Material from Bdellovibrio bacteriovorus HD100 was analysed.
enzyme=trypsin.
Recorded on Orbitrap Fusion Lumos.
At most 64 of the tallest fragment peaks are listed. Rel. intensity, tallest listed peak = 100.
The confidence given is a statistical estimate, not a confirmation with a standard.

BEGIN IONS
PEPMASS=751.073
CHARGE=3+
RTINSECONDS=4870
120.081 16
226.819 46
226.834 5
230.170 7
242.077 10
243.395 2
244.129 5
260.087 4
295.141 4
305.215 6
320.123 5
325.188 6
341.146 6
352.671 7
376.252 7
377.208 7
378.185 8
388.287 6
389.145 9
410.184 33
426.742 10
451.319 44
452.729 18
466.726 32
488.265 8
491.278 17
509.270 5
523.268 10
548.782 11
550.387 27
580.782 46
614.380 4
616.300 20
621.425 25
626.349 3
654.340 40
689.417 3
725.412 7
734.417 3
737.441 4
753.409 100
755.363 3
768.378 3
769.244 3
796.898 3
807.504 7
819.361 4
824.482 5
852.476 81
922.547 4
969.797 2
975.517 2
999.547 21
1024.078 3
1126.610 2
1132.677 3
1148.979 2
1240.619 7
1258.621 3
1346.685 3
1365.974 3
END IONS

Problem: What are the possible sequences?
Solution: [+304.2071]-M[+15.9949]HDDLIDAVNWAVK[+304.2071]
Conf.: 99%
Competing matches: -

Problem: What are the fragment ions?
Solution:
580.782 b7(2+)
451.319 y1
410.184 b4(2+)
466.726 b5(2+)
550.387 y2
621.425 y3
616.300 b8(2+)
523.268 b6(2+)
807.504 y4
352.671 b3(2+)
305.215 whole tag
819.361 b4
755.363 b4-CH4SO

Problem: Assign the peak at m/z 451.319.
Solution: The peak at m/z 451.319 comes from y1, that is, the last residue (K), charge 1+.